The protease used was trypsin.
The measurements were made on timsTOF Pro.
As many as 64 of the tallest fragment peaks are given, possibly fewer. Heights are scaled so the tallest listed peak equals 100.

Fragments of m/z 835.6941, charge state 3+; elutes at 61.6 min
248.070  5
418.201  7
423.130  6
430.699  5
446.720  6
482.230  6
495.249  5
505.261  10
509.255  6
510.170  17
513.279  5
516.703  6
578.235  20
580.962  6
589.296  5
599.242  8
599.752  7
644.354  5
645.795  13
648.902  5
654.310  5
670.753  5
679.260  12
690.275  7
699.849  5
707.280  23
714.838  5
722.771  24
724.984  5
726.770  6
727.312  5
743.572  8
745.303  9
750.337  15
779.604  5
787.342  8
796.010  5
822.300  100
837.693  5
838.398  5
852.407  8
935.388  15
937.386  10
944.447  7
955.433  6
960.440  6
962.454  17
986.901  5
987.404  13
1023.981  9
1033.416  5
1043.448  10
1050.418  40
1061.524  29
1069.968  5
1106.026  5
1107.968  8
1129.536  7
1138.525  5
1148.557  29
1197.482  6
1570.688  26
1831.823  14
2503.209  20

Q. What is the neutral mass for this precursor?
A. The m/z less the proton mass (1.00728), all multiplied by 3, is 2504.060 Da.

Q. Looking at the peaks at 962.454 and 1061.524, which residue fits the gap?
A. The spacing comes out at 99.070. That corresponds to valine (V), residue mass 99.068.

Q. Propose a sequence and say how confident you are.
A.
1) AGYQLDKDAVSC[Carbamidomethyl]FDIDEC[Carbamidomethyl]EGGR 0.99

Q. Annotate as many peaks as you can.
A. 418.201 y4 | 578.235 y5 | 707.280 y6 | 822.300 y7 | 935.388 y8 | 1050.418 y9 | 1197.482 y10 | 599.242 y10++ | 679.260 y11++ | 722.771 y12++ | 986.901 y17++ | 1043.448 y18++ | 962.454 b9 | 1061.524 b10 | 1148.557 b11 | 1570.688 b14 | 516.703 y9-H2O++ | 670.753 y11-NH3++ | 944.447 b9-H2O | 645.795 b12-H2O++ | 955.433 b17-H2O++ | 248.070 int(SC[Carbamidomethyl]) | 423.130 int(C[Carbamidomethyl]FD)

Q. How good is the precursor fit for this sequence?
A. m/z calculated: 835.6934. Resulting error: +0.8 ppm.

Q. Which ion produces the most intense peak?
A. That peak, m/z 822.300, is y7: the last 7 residues (DECEGGR), charge 1+.

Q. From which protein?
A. Prolow-density lipoprotein receptor-related protein 1 isoform X1 (LOC106580049, A0A1S3NKZ3, Salmo salar), residues 627 to 648.